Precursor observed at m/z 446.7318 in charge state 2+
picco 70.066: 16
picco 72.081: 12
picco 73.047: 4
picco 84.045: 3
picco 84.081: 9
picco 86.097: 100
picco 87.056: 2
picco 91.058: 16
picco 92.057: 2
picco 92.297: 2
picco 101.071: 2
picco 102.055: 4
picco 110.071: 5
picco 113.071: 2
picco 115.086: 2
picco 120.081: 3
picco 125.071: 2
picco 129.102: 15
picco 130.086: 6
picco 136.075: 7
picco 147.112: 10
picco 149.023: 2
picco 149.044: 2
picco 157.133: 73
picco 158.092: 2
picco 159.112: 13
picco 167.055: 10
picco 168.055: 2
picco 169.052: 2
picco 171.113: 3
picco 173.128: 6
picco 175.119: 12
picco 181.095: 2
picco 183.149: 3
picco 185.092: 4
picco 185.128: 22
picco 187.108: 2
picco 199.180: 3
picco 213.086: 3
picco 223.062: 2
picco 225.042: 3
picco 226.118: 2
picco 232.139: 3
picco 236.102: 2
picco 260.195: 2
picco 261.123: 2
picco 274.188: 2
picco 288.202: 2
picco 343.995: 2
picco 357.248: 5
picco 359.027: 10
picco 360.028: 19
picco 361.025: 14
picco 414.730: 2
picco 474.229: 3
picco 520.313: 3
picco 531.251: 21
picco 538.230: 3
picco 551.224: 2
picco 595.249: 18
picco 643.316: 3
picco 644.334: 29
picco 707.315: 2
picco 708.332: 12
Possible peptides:
- AILGSM[+15.9949]ER (confidence 95%)
PTMs: oxidation on M6
Matched intensity: 55%
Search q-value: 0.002
Neutral mass: 891.449 Da
Peak assignments: [(175.119, "y1"), (538.230, "y4"), (595.249, "y5"), (708.332, "y6"), (185.128, "b2"), (158.092, "y1-NH3"), (474.229, "y4-CH4SO"), (531.251, "y5-CH4SO"), (644.334, "y6-CH4SO"), (157.133, "a2"), (414.730, "precursor-CH4SO 2+"), (171.113, "internal LG"), (84.045, "Imm-E-H2O"), (86.097, "Imm-L/I"), (102.055, "Imm-E")]

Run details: Digestion protease: trypsin. Fragmentation by HCD.